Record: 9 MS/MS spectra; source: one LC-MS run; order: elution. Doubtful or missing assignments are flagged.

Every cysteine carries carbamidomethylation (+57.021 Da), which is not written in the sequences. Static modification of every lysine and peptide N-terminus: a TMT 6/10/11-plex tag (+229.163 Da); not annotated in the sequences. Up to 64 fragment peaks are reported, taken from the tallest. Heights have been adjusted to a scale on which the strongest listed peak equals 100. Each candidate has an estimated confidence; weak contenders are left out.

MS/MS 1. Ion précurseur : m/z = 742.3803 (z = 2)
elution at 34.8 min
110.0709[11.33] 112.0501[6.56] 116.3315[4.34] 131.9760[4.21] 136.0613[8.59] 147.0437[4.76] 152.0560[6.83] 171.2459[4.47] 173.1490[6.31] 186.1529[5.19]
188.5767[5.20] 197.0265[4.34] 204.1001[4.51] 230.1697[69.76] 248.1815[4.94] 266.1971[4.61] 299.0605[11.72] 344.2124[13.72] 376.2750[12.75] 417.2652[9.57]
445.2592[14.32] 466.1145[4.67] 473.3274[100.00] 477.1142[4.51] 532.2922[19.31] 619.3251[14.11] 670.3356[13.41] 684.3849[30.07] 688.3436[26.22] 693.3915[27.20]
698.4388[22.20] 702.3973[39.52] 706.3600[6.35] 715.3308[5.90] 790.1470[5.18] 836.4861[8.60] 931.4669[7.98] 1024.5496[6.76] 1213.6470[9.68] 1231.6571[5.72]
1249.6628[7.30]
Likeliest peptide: NTSSS(ph)PQPK [98%]
Chemical formula: C54[13C]8H105N14[15N]2O23P; Error: -1.7 ppm; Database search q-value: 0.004; Protein's organism: Homo sapiens; Specificity: one end was not made by the enzyme; Order taken from the database: P6-Q7
Peak annotations:
230.1697 → tag ion
344.2124 → b1
376.2750 → y1
417.2652 → a2
445.2592 → b2
473.3274 → y2
532.2922 → b3
619.3251 → b4
688.3436 → b5-H3PO4
693.3915 → prec-H3PO4²⁺
698.4388 → y4

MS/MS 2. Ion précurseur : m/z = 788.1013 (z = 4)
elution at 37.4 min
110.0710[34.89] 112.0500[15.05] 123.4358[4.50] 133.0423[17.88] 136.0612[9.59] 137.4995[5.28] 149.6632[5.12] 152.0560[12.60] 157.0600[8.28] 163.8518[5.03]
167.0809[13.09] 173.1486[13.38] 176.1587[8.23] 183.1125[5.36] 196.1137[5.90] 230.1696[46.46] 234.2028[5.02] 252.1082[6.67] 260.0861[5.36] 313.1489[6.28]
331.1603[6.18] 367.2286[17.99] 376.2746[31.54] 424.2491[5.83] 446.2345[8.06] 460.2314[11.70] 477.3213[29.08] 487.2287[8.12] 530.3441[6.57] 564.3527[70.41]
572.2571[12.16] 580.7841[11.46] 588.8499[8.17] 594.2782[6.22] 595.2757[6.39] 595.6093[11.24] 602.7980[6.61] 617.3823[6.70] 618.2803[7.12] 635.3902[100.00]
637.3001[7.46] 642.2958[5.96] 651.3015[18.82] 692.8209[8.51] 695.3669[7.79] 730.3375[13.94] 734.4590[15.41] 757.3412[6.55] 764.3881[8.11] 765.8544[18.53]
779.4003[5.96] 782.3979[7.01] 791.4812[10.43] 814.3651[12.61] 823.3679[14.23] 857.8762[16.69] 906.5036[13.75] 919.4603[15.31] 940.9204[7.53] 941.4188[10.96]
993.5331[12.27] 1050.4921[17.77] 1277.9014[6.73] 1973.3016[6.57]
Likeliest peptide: HGPSSSHMHNTGADS(ph)PSCSN(deam)GVASTK [90%]
Chemical formula: C118[13C]8H200N37[15N]2O49PS2; Error: +0.5 ppm; Protein's organism: Homo sapiens; Order taken from the database: P3-S5, T11-G12, S15-C18
Peak annotations:
110.0710 → immonium H
133.0423 → immonium C(cam)
230.1696 → tag ion
252.1082 → int HN
260.0861 → int SN(deam)G
367.2286 → b1
376.2746 → y1
424.2491 → b2
460.2314 → b7²⁺
477.3213 → y2
487.2287 → b12³⁺
564.3527 → y3
594.2782 → b9²⁺
617.3823 → y4-H2O
635.3902 → y4
642.2958 → b10-H2O²⁺
651.3015 → b10²⁺
692.8209 → b11-H2O²⁺
695.3669 → b5
730.3375 → b12²⁺
734.4590 → y5
757.3412 → b13-NH3²⁺
764.3881 → b6-H2O
765.8544 → b13²⁺
782.3979 → b6
791.4812 → y6
814.3651 → b14-H2O²⁺
823.3679 → b14²⁺
857.8762 → b15-H3PO4²⁺
906.5036 → y7
919.4603 → b7
993.5331 → y8
1050.4921 → b8

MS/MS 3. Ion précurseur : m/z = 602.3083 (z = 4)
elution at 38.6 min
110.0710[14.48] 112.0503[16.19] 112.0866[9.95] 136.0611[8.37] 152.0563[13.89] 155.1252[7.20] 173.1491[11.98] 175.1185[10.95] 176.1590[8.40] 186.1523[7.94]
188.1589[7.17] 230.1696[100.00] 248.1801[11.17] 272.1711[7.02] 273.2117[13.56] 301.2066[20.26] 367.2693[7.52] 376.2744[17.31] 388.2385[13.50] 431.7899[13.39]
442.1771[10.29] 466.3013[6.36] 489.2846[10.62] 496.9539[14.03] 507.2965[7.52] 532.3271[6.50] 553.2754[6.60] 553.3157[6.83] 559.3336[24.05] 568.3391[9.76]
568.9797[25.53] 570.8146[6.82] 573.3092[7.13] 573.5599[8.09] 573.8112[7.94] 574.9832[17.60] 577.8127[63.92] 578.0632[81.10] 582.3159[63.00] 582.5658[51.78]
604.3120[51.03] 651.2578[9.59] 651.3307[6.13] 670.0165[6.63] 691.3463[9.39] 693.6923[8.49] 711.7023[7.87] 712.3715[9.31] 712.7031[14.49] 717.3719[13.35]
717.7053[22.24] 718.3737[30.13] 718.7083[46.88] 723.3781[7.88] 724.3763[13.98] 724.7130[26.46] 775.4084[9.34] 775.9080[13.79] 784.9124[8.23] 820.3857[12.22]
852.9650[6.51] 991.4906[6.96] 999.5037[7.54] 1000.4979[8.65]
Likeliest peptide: ASTN(deam)S(ph)ETNRGESEKK [50%]; ASTNSETNRGES(ph)EKK picked at isotope +1 [30%]; ASTNS(ph)ETNRGESEKK picked at isotope +1 [5%]
Protein's organism: Homo sapiens
Peak annotations, taking the likeliest candidate:
112.0866 → immonium R-NH3
230.1696 → tag ion
273.2117 → a1
301.2066 → b1
367.2693 → y2²⁺
376.2744 → y1
388.2385 → b2
431.7899 → y3²⁺
466.3013 → y4-H2O²⁺
489.2846 → b3
559.3336 → y6-H2O²⁺
568.3391 → y6²⁺
577.8127 → prec-H3PO4⁴⁺
578.0632 → prec-H3PO4⁴⁺ M+1
604.3120 → b4
852.9650 → y11-H3PO4²⁺

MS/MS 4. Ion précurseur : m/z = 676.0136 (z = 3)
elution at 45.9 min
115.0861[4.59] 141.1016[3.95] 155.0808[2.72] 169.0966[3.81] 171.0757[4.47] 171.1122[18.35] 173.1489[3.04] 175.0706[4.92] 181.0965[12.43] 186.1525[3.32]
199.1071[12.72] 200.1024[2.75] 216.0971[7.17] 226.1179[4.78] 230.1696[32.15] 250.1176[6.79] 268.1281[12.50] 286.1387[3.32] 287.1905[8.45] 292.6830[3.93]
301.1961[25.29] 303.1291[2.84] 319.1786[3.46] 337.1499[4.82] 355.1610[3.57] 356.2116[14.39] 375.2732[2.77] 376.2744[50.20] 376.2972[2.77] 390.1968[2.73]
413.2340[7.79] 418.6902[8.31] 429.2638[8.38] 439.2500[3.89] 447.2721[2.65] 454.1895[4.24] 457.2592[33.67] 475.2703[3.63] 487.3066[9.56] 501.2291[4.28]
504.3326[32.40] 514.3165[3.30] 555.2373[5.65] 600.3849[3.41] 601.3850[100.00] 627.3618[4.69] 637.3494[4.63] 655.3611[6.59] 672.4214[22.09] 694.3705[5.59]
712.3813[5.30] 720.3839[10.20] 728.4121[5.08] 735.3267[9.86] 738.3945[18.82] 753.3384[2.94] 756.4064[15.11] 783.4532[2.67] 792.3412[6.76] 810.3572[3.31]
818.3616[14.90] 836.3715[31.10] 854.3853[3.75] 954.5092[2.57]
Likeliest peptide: GS(ph)TPTTPTSSQAPQK [95%]
Chemical formula: C77[13C]8H143N20[15N]2O32P; Error: +0.2 ppm; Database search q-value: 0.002; Protein's organism: Homo sapiens; Specificity: one end was not made by the enzyme; Order taken from the database: P4-T5, P7-Q11
Peak annotations:
141.1016 → int AP-CO
169.0966 → int AP
171.1122 → int TP-CO
175.0706 → int SS
181.0965 → int TP-H2O
199.1071 → int TP
200.1024 → int QA
216.0971 → int SQ
226.1179 → int PQ
230.1696 → tag ion
268.1281 → int PTS-H2O
286.1387 → int PTS
287.1905 → b1
292.6830 → y3-NH3²⁺
301.1961 → y3²⁺
303.1291 → int SSQ
356.2116 → b2-H3PO4
376.2744 → y1
454.1895 → b2
457.2592 → b3-H3PO4
487.3066 → y2-NH3
501.2291 → int PTSSQ
504.3326 → y2
555.2373 → b3
601.3850 → y3
637.3494 → y10²⁺
655.3611 → b5-H3PO4
672.4214 → y4
735.3267 → b5-H2O
753.3384 → b5
756.4064 → b6-H3PO4
783.4532 → y5-NH3
836.3715 → b6-H2O
854.3853 → b6
954.5092 → b8-H3PO4

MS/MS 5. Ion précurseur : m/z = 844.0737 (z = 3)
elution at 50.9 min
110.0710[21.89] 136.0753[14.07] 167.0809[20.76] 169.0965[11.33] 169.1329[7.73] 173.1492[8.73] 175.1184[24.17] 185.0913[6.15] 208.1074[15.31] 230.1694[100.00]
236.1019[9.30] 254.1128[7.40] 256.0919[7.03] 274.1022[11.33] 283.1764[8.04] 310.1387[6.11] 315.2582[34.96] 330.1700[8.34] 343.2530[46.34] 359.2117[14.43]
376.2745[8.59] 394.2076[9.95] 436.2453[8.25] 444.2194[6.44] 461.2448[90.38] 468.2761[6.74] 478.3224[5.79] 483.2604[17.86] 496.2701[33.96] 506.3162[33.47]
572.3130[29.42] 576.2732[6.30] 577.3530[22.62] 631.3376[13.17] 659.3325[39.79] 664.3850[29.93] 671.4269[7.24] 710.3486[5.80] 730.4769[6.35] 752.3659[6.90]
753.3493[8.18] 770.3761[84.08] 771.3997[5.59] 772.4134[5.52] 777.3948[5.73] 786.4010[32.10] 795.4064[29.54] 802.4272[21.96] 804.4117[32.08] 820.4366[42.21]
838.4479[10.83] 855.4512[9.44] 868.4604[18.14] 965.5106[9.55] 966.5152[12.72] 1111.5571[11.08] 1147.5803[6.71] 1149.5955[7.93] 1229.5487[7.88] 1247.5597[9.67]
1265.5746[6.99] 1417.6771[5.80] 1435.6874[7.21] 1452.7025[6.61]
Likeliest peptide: EHYPVSS(ph)PSSPSPPAQPGGVSR picked at isotope +1 [45%]; EHYPVSSPSS(ph)PSPPAQPGGVSR picked at isotope +1 [20%]; EHYPVS(ph)SPSSPSPPAQPGGVSR picked at isotope +1 [15%]; EHYPVSSPS(ph)SPSPPAQPGGVSR picked at isotope +1 [5%]
These differ only in where the modification sits.
Protein's organism: Homo sapiens
Peak annotations, taking the likeliest candidate:
110.0710 → immonium H
136.0753 → immonium Y
175.1184 → y1
230.1694 → tag ion
330.1700 → b3²⁺
359.2117 → b1
394.2076 → int PPAQ
468.2761 → a2
483.2604 → y10²⁺
496.2701 → b2
572.3130 → y6
631.3376 → a3
659.3325 → b3
855.4512 → b5
868.4604 → y9
965.5106 → y10
966.5152 → y10 M+1
1149.5955 → y12

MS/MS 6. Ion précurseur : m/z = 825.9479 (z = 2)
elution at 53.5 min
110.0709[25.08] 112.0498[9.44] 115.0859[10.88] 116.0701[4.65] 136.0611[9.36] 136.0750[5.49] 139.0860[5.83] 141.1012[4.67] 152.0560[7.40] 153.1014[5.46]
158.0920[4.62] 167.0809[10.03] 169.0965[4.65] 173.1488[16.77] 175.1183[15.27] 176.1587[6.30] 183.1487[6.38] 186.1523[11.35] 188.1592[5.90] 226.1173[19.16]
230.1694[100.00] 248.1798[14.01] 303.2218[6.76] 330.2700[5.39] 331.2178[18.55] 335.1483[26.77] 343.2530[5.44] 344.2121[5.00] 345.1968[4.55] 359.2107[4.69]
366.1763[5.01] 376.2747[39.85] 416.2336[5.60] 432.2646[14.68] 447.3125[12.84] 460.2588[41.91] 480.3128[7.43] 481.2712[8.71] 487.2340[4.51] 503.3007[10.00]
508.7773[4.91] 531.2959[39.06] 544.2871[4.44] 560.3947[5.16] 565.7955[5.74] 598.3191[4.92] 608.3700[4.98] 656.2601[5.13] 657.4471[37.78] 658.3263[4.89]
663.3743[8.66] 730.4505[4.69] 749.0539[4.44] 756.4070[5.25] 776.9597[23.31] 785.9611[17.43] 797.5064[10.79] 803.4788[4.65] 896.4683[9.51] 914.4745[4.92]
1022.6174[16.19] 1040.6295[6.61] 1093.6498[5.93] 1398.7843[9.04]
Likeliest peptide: TEAPQAS(ph)PLAK [99%]
Chemical formula: C64[13C]8H122N15[15N]2O24P; Error: +1.0 ppm; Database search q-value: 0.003; Protein's organism: Homo sapiens; Order taken from the database: P4-Q5, A6-S7
Peak annotations:
230.1694 → tag ion
303.2218 → a1
331.2178 → b1
376.2747 → y1
432.2646 → a2
447.3125 → y2
460.2588 → b2
503.3007 → a3
531.2959 → b3
560.3947 → y3
657.4471 → y4
756.4070 → b5
776.9597 → prec-H3PO4²⁺
797.5064 → y6-H3PO4
896.4683 → b7-H3PO4
1022.6174 → y8-H3PO4
1093.6498 → y9-H3PO4

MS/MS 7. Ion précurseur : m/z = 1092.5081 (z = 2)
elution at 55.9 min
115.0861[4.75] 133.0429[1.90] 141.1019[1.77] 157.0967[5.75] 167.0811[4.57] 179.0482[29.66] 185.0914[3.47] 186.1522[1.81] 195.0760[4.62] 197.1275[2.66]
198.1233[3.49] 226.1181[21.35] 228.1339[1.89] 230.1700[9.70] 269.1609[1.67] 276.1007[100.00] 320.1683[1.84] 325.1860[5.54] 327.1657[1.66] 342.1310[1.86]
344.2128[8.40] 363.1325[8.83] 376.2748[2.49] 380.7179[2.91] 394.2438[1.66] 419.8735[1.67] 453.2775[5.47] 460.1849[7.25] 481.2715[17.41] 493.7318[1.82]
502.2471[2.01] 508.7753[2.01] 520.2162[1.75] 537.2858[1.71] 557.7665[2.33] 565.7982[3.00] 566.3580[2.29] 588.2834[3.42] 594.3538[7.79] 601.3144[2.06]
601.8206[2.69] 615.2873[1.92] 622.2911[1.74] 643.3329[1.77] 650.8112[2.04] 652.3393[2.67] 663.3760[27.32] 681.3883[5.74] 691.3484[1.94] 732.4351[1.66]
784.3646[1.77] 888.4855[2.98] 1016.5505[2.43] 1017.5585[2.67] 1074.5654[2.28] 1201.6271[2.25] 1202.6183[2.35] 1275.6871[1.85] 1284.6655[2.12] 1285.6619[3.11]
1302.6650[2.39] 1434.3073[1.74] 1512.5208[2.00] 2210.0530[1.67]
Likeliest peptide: NHLS(ph)PQQGGATPQVPSPC [99%]
Chemical formula: C86[13C]4H144N26[15N]O32PS; Error: -0.8 ppm; Protein's organism: Homo sapiens; Specificity: one end was not made by the enzyme; Order taken from the database: S4-T11, P12-V14
Peak annotations:
133.0429 → immonium C(cam)
157.0967 → int PS-CO
167.0811 → int PS-H2O
179.0482 → y1
185.0914 → int PS
197.1275 → int VP
198.1233 → int PQ-CO
226.1181 → int PQ
228.1339 → int QV
230.1700 → tag ion
276.1007 → y2
325.1860 → int PQV
327.1657 → int TPQ
344.2128 → b1
363.1325 → y3
453.2775 → a2
460.1849 → y4
481.2715 → b2
565.7982 → b9-H3PO4²⁺
566.3580 → a3
594.3538 → b3
601.3144 → b10-H3PO4²⁺
601.8206 → b10-H3PO4²⁺ M+1
663.3760 → b4-H3PO4
784.3646 → y7
888.4855 → b6-H3PO4
1016.5505 → b7-H3PO4
1017.5585 → b7-H3PO4 M+1
1201.6271 → b10-H3PO4
1302.6650 → b11-H3PO4

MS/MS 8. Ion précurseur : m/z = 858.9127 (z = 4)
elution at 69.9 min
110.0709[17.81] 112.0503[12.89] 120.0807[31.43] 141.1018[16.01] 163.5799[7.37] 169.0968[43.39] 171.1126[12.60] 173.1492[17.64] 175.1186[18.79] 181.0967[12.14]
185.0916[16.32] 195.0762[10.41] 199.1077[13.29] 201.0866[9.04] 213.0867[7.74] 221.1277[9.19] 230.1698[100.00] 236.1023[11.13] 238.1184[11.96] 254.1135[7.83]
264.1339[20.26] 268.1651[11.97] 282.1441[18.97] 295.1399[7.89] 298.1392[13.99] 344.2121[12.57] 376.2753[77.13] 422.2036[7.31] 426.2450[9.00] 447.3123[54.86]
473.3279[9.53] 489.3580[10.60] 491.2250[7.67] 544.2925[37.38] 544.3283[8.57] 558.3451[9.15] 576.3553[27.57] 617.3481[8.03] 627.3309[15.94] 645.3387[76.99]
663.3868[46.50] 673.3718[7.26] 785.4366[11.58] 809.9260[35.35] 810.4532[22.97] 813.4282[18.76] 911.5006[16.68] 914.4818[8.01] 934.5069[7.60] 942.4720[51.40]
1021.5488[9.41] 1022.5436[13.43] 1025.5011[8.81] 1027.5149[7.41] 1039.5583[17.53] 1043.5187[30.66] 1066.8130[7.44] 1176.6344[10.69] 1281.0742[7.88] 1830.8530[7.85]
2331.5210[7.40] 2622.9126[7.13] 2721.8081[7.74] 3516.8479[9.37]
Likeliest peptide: NAETPAETPTTAEACS(ph)PSPAVQTFSEAK picked at isotope +2 [40%]; NAETPAETPTTAEACSPS(ph)PAVQTFSEAK picked at isotope +2 [35%]; NAETPAETPT(ph)TAEACSPSPAVQTFSEAK picked at isotope +2 [10%]; NAETPAETPTT(ph)AEACSPSPAVQTFSEAK picked at isotope +2 [5%]
These differ only in where the modification sits.
Protein's organism: Homo sapiens
Peak annotations, taking the likeliest candidate:
120.0807 → immonium F
141.1018 → int PA-CO
169.0968 → int PA
171.1126 → int AV
181.0967 → int TP-H2O
185.0916 → int PS
199.1077 → int TP
201.0866 → int AE
230.1698 → tag ion
264.1339 → int PSP-H2O
268.1651 → int PAV
282.1441 → int PSP
298.1392 → int PAE
344.2121 → b1
376.2753 → y1
447.3123 → y2
544.2925 → b3
558.3451 → y3-H2O
576.3553 → y3
617.3481 → a4
627.3309 → b4-H2O
645.3387 → b4
663.3868 → y4
785.4366 → a6
810.4532 → y5
813.4282 → b6
911.5006 → y6
914.4818 → a7
942.4720 → b7
1021.5488 → y7-H2O
1022.5436 → y7-H2O M+1
1025.5011 → b8-H2O
1039.5583 → y7
1043.5187 → b8

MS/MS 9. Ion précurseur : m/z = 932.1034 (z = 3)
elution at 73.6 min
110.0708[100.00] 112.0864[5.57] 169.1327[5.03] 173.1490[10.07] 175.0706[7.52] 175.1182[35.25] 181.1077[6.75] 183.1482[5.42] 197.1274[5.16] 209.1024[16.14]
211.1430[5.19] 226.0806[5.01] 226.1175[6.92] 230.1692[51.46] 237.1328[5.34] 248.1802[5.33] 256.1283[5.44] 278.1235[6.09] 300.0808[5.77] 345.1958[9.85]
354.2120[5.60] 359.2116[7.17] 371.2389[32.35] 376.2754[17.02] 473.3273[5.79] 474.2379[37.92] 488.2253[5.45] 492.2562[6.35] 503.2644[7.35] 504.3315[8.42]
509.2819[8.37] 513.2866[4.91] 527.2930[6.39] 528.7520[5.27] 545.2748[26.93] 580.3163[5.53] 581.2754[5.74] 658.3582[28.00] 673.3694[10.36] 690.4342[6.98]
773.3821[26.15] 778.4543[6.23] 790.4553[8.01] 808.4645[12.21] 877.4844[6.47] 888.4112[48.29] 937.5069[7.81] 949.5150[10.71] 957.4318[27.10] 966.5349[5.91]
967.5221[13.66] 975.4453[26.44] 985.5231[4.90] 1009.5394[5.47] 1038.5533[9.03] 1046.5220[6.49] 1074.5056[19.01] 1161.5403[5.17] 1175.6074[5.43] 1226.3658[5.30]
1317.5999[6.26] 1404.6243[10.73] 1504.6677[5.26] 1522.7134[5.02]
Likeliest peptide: EDALDDNVSSSSVHDSPLASS(ph)PVR picked at isotope +1 [70%]; EDALDDNVSSSSVHDSPLAS(ph)SPVR picked at isotope +1 [15%]
These differ only in where the modification sits.
Peak annotations, taking the likeliest candidate:
110.0708 → immonium H
112.0864 → immonium R-NH3
169.1327 → int PV-CO
175.0706 → int SS
175.1182 → y1
183.1482 → int PL-CO
197.1274 → int PV
211.1430 → int PL
230.1692 → tag ion
237.1328 → int VH
354.2120 → y3-NH3
359.2116 → b1
371.2389 → y3
474.2379 → b2
527.2930 → y5-H3PO4
545.2748 → b3
658.3582 → b4
773.3821 → b5
808.4645 → y8-H3PO4
888.4112 → b6

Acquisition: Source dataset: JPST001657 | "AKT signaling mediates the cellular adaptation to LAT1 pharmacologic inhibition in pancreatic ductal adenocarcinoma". Material from Homo sapiens was analysed. The enzyme used for digestion was trypsin. The mass spectrometer used for acquisition was Q Exactive.